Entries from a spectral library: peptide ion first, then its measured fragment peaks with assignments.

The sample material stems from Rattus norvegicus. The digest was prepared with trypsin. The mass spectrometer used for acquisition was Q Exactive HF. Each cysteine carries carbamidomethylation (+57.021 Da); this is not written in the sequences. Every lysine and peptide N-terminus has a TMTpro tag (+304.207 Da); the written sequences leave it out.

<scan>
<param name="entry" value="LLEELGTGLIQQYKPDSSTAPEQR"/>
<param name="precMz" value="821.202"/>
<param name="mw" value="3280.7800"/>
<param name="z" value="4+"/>
<Mz>110.071 120.081 136.076 175.119 230.170 303.178 305.215 323.225 388.290 418.299 451.320 529.274 531.383 596.374 660.426 724.432 778.451 789.468 852.493 875.422 902.552 959.574 1042.612 1060.624 1071.638 1087.503 1099.633 1117.644 1230.729 1485.774 1519.804 1640.991 1682.868 1793.899 1810.927 1921.962 1938.984 2052.071 2222.179 2380.245</Mz>
<rel_int>11 18 21 10 11 12 20 16 26 17 21 18 16 10 27 10 17 96 11 36 42 28 19 14 10 100 55 42 24 9 38 11 52 12 31 35 49 29 11 9</rel_int>
<assignment>"" "" "immonium Y" "y1" "" "y2" "intact tag" "" "" "b1" "" "y4" "b2" "int(YK)" "b3" "int(QYK)" "" "b4" "int(QQYK)" "y8" "b5" "b6" "b7-H2O" "b7" "" "y10" "b8-H2O" "b8" "b9" "" "y11" "" "y12" "y13-NH3" "y13" "y14-NH3" "y14" "y15" "y17" "y19"</assignment>
</scan>
Estimated confidence: 0.99

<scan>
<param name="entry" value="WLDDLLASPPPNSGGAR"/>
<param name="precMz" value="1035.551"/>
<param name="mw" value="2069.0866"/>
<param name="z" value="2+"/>
<Mz>120.081 230.170 305.215 348.257 434.257 440.213 491.294 569.326 597.320 598.324 682.410 683.413 710.405 711.408 719.405 755.380 808.460 834.431 835.404 852.432 921.544 939.464 947.516 978.566 1010.502 1060.600 1123.587 1131.638 1200.660 1218.669 1236.671 1351.698 1466.724 1579.808 1895.947 1908.947 1913.964 2005.091 2052.073 2069.076</Mz>
<rel_int>12 12 16 12 33 23 18 9 39 40 10 17 52 96 14 11 8 33 18 61 12 25 22 26 25 19 17 17 10 16 35 27 14 17 9 28 53 10 9 100</rel_int>
<assignment>"" "" "intact tag" "" "" "" "b1" "" "" "" "" "" "" "" "b3" "y8" "" "b4" "y9-NH3" "y9" "" "y10" "b5" "" "y11" "b6" "y12" "b7" "b8-H2O" "b8" "y13" "y14" "y15" "y16" "" "" "" "" "" ""</assignment>
</scan>
Estimated confidence: 0.99

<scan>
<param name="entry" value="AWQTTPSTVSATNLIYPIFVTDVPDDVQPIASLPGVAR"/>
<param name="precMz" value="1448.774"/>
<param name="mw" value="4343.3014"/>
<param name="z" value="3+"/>
<Mz>183.149 211.144 246.156 358.213 376.251 457.281 499.299 555.241 612.383 673.356 690.390 699.415 770.452 772.423 791.437 836.417 874.474 892.484 980.589 1076.570 1108.647 1159.607 1177.617 1207.716 1258.675 1276.686 1322.744 1363.718 1416.746 1434.755 1517.798 1534.822 1633.891 1649.845 1743.911 1748.918 1762.929 1849.965 1876.014 2306.241</Mz>
<rel_int>7 8 7 12 7 7 40 7 7 15 13 13 11 8 16 9 20 83 47 9 14 13 12 18 32 30 13 12 10 9 9 100 17 9 11 9 84 13 14 7</rel_int>
<assignment>"int(PI-CO)" "int(PI)" "y2" "int(PIF)" "b1" "int(PIFV)" "y5" "int(PDDVQ)" "y6" "int(PIFVTD)" "b3" "y7" "y8" "" "b4" "" "b5-H2O" "b5" "y10" "b7" "y11" "b8-H2O" "b8" "y12" "b9-H2O" "b9" "y13" "b10" "b11-H2O" "b11" "b12-H2O" "y15" "y16" "b13" "" "y17" "b14" "y18" "b15" "y22"</assignment>
</scan>
Estimated confidence: 0.99

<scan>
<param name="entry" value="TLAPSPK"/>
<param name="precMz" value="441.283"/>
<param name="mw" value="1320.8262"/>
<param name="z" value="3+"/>
<Mz>139.087 157.097 167.081 185.092 230.170 233.180 274.189 305.214 364.251 366.732 374.236 387.234 388.288 391.243 392.247 445.310 450.317 451.320 461.304 463.320 473.304 490.308 491.315 547.370 548.373 562.389 589.380 590.383 617.394 635.405 645.389 714.448 732.457 746.473 756.458 774.468</Mz>
<rel_int>1 21 7 12 4 2 2 5 2 1 4 1 3 1 34 2 2 39 2 15 10 3 72 2 100 10 2 57 2 14 18 1 9 1 1 2</rel_int>
<assignment>"" "int(PS-CO)" "int(PS-H2O)" "int(PS)" "" "" "" "intact tag" "" "y4^2" "" "" "" "" "" "" "" "y1" "" "" "" "" "" "" "y2" "a3" "" "b3" "y3-H2O" "y3" "" "y4-H2O" "y4" "a5" "b5-H2O" "b5"</assignment>
</scan>
Estimated confidence: 0.98

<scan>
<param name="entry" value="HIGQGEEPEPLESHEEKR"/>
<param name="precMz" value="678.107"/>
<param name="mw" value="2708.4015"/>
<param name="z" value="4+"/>
<Mz>110.071 199.108 207.643 221.640 227.103 305.215 414.279 442.273 451.320 548.373 555.358 571.316 612.379 629.406 712.443 740.438 797.459 898.507 926.502 1037.522 1055.544 1089.597 1218.641 1268.642 1272.657 1331.725 1355.797 1411.752 1428.777 1494.737 1498.750 1539.810 1557.820 1618.850 1654.872 1765.904 1783.915 1969.978 2155.062 3414.695</Mz>
<rel_int>6 6 4 5 7 4 7 36 9 13 12 4 16 6 8 14 19 11 26 5 28 14 12 7 13 9 7 4 100 7 14 12 10 5 74 13 8 12 4 6</rel_int>
<assignment>"immonium H" "int(EP-CO)" "" "b1^2" "int(EP)" "intact tag" "a1" "b1" "" "" "b2" "" "b3" "" "a4" "b4" "b5" "a6" "b6" "" "b7" "y6" "y7" "" "" "y8" "" "y9-NH3" "y9" "" "" "y10-H2O" "y10" "" "y11" "y12-H2O" "y12" "y14" "y16" ""</assignment>
</scan>
Estimated confidence: 0.99

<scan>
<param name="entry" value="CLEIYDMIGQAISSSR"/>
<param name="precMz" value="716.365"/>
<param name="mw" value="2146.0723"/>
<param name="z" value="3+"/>
<Mz>120.081 136.076 158.092 175.119 186.087 217.137 257.125 262.151 279.098 349.183 392.182 419.189 436.215 451.320 465.245 549.299 550.335 578.329 620.336 679.377 706.370 707.372 730.384 731.369 748.395 787.406 788.390 792.461 802.445 805.416 820.456 918.500 983.519 1049.541 1098.547 1164.568 1201.592 1229.587 1327.632 1598.790</Mz>
<rel_int>3 29 2 6 4 3 6 3 11 5 8 3 17 3 15 16 2 17 18 5 2 100 3 3 15 3 8 5 3 91 56 25 7 12 65 14 2 16 6 2</rel_int>
<assignment>"" "immonium Y" "y1-NH3" "y1" "int(GQ)" "" "int(GQA)" "y2" "int(YD)" "y3" "int(IYD)" "y4-NH3" "y4" "" "b1" "y5" "a2" "b2" "y6" "a3" "" "b3" "y7-H2O" "y7-NH3" "y7" "y8-H2O" "y8-NH3" "a4" "b4-H2O" "y8" "b4" "y9" "b5" "y10" "b6" "y11" "a7" "b7" "y12" "b11"</assignment>
</scan>
Estimated confidence: 0.99